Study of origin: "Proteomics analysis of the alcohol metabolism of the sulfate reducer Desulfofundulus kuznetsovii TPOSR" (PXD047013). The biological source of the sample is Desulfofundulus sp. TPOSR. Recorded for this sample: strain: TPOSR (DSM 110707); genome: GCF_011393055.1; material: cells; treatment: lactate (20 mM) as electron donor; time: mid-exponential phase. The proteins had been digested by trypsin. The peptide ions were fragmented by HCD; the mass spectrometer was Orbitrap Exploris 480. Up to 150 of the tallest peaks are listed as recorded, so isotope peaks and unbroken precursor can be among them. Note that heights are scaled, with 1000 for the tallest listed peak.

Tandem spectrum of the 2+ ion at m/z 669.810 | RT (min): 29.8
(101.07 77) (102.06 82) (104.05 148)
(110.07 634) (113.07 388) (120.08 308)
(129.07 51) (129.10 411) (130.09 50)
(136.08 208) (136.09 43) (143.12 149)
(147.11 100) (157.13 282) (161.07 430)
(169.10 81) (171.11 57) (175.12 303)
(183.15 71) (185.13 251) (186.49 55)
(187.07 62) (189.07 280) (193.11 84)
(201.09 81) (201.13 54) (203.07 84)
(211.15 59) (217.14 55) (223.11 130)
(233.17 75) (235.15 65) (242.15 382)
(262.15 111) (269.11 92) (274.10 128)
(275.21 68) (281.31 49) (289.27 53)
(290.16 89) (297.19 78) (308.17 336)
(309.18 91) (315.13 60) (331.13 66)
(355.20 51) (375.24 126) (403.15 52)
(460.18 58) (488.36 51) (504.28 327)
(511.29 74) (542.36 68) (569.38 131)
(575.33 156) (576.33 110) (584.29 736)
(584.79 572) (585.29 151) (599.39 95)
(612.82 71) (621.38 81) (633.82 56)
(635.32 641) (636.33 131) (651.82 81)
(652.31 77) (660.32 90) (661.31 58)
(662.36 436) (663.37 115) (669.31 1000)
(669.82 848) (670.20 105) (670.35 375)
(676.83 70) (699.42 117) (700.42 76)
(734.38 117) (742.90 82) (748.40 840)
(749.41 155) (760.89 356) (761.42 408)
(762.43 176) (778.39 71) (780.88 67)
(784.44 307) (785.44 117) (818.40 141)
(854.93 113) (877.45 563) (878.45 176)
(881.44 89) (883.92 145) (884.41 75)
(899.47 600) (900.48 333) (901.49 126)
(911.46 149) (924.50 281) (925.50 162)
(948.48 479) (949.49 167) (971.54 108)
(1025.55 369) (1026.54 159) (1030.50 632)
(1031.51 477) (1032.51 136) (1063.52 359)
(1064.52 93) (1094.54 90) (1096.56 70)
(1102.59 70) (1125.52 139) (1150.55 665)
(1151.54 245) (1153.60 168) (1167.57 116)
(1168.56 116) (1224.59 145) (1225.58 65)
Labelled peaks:
immonium E	102.06
immonium M	104.05
a2	161.07
y1	175.12
b2	189.07
y2	262.15
SDA internal	274.10
y3	375.24
y4	504.28
y5	635.32
y5 13C	636.33
y6	748.40
y6 13C	749.41
y7	877.45
y7 13C	878.45
y8	948.48
y8 13C	949.49
y9	1063.52
y9 13C	1064.52
y10	1150.55
y10 13C	1151.54
Candidates, best first: {"GMSDAELMELSR": 0.99}
PTMs: none | Molecular formula: C53H91N15O21S2 | Theoretical neutral mass: 1337.5955 Da | Share of listed intensity explained: 26% | Bond coverage: 10 of 11 | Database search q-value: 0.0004 | Protein match: Phosphoribosylformylglycinamidine synthase subunit PurL (purL, A0A1M6J4M5) | Protein positions: 173-184 | Measured neutral mass: 1337.605 Da | Order taken from the database: G1-M2
Probable second peptide in the scan: AVHMDYFVSIR/2 at m/z 669.34, with b2 171.11, b3 308.17, y5 621.38, y6 784.44, y7 899.47, y8 1030.50, y9 1167.57